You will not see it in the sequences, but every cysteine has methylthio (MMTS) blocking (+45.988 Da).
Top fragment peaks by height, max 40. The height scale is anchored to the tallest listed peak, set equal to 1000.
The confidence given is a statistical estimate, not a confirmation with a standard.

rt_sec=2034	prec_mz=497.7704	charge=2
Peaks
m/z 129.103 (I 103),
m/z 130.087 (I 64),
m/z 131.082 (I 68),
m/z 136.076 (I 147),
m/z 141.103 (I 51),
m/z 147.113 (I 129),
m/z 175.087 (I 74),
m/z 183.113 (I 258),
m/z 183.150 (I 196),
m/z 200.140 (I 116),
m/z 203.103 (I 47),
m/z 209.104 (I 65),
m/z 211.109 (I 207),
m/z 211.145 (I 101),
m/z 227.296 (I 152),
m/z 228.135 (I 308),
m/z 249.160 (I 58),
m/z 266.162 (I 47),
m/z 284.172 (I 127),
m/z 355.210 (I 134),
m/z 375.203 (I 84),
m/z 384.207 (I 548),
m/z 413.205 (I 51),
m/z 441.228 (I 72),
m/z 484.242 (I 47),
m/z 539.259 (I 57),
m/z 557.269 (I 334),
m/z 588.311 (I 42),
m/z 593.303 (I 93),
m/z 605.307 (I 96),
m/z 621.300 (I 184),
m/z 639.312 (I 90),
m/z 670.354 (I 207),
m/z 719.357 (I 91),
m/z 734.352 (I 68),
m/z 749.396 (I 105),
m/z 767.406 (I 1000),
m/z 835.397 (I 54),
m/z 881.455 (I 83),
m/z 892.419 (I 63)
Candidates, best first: {"INPLSDAHK": 0.99}
Modifications: none
Formula: C43H71N13O14
Precursor mass error: +1.9 ppm
Matched intensity: 75%
Neutral mass: 993.526 Da
Residues the ladder does not order: S5-D6
Peak identities: y7 at 767.406, y7++ at 384.207, y5 at 557.269, b2 at 228.135, y6 at 670.354, b2-NH3 at 211.109, int. PL-CO at 183.150, int. PLSDAH at 621.300, y3 at 355.210, y1 at 147.113, y2 at 284.172, a2 at 200.140, y7-H2O at 749.396, y1-H2O at 129.103, int. PL at 211.145, y7-H2O++ at 375.203, y8 at 881.455, y8++ at 441.228, int. AH at 209.104, y1-NH3 at 130.087, y5-H2O at 539.259, int. PLSD at 413.205, int. PLSDA at 484.242, y2-H2O at 266.162

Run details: The sample under study is from Arabidopsis thaliana. Experimental condition: strain: Col-0; material: seedlings, 7-day-old; extract: streptavidin pull-down of biotinylated proteins, on-bead trypsin digest. The protease here was trypsin. Peptides were fragmented with HCD and the spectra were recorded on Orbitrap Exploris 480.